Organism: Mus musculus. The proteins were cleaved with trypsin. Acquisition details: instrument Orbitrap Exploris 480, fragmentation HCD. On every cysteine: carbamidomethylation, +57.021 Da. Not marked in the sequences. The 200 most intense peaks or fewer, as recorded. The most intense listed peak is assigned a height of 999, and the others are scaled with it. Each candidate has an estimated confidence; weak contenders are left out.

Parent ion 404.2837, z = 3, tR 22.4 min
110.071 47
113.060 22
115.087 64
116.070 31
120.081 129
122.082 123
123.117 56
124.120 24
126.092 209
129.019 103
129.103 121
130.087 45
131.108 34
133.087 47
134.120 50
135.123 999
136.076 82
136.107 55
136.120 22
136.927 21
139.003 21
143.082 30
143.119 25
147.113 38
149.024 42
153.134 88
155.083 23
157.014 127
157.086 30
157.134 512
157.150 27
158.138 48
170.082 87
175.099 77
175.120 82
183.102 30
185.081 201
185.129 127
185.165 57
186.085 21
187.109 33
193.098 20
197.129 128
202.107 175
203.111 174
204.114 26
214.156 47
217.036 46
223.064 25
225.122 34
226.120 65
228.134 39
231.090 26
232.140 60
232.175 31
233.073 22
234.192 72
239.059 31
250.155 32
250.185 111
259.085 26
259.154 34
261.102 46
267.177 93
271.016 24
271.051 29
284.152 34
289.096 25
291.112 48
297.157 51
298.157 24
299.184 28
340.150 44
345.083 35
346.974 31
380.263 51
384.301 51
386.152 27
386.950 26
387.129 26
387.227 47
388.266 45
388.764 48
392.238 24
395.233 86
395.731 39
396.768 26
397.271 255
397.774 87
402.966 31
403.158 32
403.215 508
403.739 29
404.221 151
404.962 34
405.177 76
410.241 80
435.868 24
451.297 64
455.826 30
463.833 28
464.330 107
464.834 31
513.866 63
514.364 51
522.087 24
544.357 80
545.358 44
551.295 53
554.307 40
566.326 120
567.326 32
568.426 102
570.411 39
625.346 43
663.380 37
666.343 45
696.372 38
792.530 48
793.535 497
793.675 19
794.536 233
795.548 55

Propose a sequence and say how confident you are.
#1 ALVK[+6.0201]PQAIK[+6.0201]PK[+6.0201] | secure

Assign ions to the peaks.
135.123 y1-H2O | 136.107 y1-NH3 | 153.134 y1 | 157.134 a2 | 158.138 a2 iso1 | 185.129 b2 | 232.175 y2-H2O | 250.185 y2 | 297.157 int. PQA | 384.301 y3 | 388.764 y7-NH3²⁺ | 397.271 y7²⁺ | 397.774 y7²⁺ iso1 | 410.241 int. PQAI | 464.330 y8²⁺ | 464.834 y8²⁺ iso1 | 513.866 y9²⁺ | 514.364 y9²⁺ iso1 | 544.357 int. PQAIK[+6.0201] | 545.358 int. PQAIK[+6.0201] iso1 | 568.426 y5 | 570.411 y10²⁺ | 793.535 y7 | 794.536 y7 iso1

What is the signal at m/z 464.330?
The ion y8²⁺ gives the peak at m/z 464.330; it corresponds to the last 8 residues (KPQAIKPK), charge 2+.

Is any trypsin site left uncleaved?
No, none.

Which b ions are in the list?
b2.

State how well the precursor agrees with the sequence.
By calculation the m/z is 404.2842, which means an error of -1.2 ppm.